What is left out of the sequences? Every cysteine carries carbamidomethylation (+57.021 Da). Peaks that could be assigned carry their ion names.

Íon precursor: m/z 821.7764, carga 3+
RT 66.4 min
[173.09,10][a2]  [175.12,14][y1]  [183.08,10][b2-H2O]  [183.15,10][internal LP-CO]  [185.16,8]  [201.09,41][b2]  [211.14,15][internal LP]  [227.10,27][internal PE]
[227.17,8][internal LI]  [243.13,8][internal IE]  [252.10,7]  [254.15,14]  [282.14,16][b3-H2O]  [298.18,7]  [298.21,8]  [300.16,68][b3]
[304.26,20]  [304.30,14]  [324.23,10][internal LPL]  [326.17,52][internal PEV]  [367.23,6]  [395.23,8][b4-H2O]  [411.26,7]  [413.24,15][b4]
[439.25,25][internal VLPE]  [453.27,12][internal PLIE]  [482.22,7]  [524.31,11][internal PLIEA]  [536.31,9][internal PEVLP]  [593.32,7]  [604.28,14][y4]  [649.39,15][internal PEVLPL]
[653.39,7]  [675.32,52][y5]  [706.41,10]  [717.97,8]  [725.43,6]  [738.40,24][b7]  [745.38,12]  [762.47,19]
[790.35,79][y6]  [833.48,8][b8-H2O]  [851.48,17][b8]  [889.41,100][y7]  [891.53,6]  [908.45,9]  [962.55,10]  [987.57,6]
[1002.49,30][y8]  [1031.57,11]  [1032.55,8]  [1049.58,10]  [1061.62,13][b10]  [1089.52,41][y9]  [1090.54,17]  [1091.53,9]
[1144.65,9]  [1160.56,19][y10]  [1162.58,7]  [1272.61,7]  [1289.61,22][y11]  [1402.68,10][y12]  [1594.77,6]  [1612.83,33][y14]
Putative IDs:
1. EAVLPEVLPLIEASLVDANWER, 99%
Theoretical neutral mass: 2462.3057 Da | Bonds covered: 15 of 21 | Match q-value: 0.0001 | Protein: HEAT repeat-containing protein (TGGT1_216590, S7UM02) | Protein's organism: Toxoplasma gondii | Observed mass: 2462.307 Da

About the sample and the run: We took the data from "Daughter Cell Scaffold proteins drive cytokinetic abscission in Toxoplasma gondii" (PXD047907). The biological source of the sample is Toxoplasma gondii GT1. Experimental condition: material: tachyzoites. Enzyme: trypsin. The data come from Q Exactive.